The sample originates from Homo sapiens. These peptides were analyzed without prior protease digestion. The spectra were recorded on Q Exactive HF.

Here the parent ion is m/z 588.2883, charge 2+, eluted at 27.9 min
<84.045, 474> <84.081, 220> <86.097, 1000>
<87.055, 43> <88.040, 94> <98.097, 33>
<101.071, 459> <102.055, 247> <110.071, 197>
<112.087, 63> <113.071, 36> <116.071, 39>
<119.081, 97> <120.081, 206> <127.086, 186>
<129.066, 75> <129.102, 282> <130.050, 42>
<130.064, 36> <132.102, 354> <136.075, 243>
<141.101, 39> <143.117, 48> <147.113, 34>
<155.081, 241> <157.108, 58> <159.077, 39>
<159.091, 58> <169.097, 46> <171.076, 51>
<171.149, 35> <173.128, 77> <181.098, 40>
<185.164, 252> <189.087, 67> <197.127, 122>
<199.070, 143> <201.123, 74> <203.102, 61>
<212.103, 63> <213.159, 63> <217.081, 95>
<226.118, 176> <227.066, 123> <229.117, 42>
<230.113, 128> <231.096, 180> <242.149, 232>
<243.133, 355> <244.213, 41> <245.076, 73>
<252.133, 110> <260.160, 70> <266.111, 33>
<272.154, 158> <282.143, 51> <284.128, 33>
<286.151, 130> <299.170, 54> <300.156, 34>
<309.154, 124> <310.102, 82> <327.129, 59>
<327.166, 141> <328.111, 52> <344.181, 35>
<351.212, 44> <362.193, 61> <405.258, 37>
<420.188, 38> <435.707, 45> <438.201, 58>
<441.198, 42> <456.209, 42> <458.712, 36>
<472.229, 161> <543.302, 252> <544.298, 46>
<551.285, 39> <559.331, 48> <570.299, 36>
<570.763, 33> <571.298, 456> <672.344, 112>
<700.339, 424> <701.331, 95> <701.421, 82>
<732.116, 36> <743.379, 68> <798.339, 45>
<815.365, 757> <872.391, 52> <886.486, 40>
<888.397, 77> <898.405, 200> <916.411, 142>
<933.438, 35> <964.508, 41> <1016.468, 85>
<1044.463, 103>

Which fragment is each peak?
  132.102 y1+ +L
  260.160 y2+ +Q
  286.151 b2+ +RE
  472.229 b3+ +W
  571.298 b4+ +V
  700.339 b5+ +E
  815.365 b6+ +D
  916.411 b7+ +T
  458.712 b7++
  1044.463 b8+ +Q
  242.149 y2-H2O+
  243.133 y2-NH3+
  344.181 y3-NH3+
  798.339 b6-NH3+
  898.405 b7-H2O+
  543.302 a4+
  672.344 a5+
  84.045 Imm-E-H2O
  86.097 Imm-L/I
  88.040 Imm-D
  101.071 Imm-Q
  102.055 Imm-E
  112.087 Imm-R-NH3
  159.091 Imm-W

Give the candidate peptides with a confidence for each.
REWVEDTQL - firm